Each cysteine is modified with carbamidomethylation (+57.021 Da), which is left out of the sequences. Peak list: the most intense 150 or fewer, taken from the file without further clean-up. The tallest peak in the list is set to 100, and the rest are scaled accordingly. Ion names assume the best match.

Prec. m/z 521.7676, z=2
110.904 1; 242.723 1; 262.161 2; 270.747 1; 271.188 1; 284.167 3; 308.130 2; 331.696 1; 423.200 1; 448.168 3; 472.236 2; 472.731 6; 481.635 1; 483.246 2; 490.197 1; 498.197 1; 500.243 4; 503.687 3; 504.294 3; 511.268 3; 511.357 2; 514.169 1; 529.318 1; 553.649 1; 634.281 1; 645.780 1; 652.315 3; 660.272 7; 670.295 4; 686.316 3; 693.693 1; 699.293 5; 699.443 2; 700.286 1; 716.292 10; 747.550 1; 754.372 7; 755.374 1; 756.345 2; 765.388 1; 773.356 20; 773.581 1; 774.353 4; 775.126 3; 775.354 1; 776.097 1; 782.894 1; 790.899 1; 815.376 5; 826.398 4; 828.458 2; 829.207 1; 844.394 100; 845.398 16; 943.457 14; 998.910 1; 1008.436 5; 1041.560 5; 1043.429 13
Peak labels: 284.167 -> y2 +HK; 500.243 -> y4 +SE; 660.272 -> y5 +C; 773.356 -> y6 +L; 844.394 -> y7 +A; 943.457 -> y8 +V; 472.236 -> y8(2+); 490.197 -> int LCSE; 514.169 -> int CSEH; 774.353 -> y6 13C; 775.354 -> y6 13C2; 845.398 -> y7 13C
Likeliest peptide: VVALCSEHK
How sure: 0.99
Other candidates: none
PTMs: only the fixed ones
Calculated monoisotopic mass: 1041.5277 Da
Organism: Periconia digitata

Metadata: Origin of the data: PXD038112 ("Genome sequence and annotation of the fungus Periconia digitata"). The specimen is from Periconia digitata. Experimental condition: strain: Y3 (CNCM I-4278); material: mycelium. Digest: trypsin. Instrument of acquisition: timsTOF Pro.